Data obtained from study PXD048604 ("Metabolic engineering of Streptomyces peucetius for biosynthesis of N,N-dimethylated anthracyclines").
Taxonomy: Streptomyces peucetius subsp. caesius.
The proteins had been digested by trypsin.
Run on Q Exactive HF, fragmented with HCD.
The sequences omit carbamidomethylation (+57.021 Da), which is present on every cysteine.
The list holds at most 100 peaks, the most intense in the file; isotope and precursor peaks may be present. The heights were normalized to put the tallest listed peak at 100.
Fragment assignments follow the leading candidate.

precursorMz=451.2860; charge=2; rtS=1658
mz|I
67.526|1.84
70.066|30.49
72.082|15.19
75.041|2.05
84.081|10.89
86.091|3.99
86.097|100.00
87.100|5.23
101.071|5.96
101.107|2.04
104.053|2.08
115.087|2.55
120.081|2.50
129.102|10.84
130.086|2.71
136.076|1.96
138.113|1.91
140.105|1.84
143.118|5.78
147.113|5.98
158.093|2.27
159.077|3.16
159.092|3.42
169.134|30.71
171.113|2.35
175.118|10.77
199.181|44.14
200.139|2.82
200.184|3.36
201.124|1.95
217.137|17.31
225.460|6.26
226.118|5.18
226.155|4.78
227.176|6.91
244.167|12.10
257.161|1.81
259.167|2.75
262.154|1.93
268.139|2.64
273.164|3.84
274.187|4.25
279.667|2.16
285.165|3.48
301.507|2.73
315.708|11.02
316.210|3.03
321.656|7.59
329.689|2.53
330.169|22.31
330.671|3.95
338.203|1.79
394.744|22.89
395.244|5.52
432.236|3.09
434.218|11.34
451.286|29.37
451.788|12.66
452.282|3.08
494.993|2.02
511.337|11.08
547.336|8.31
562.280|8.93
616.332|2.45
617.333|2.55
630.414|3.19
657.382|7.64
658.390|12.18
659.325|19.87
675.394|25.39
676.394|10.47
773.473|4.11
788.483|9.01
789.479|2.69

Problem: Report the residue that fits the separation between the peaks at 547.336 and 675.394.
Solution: For a gap of 128.058, the match is glutamine (Q), with residue mass 128.059.

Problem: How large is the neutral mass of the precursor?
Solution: 900.557 Da. Working: subtract the proton mass 1.00728 from the m/z, then multiply by 2.

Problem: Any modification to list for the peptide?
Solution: No, none.

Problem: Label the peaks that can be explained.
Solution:
147.113  y1 +K
244.167  y2 +P
547.336  y4 +RF
675.394  y5 +Q
338.203  y5²⁺
788.483  y6 +L
394.744  y6²⁺
227.176  b2 +LL
511.337  b4 +QR
129.102  y1-H2O
130.086  y1-NH3
226.155  y2-H2O
329.689  y5-NH3²⁺
199.181  a2
451.286  precursor²⁺
285.165  internal QR
432.236  internal QRF
70.066  Imm-P
84.081  Imm-K-NH3
86.097  Imm-L/I
101.071  Imm-Q
101.107  Imm-K
120.081  Imm-F
87.100  Imm-L/I 13C
200.184  a2 13C
395.244  y6²⁺ 13C
451.788  precursor²⁺ 13C
676.394  y5 13C
789.479  y6 13C

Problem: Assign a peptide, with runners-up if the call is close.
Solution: LLQRFPK - 99%

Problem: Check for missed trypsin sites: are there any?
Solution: Cleavage was missed after R4, for a total of 1.

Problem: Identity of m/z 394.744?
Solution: At m/z 394.744: y6²⁺, corresponding to the last 6 residues (LQRFPK), charge 2+.

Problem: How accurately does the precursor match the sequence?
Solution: Compared with the calculated m/z (451.2845), the error amounts to +3.2 ppm.

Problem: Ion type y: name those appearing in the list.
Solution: y1, y2, y4, y5 and y6.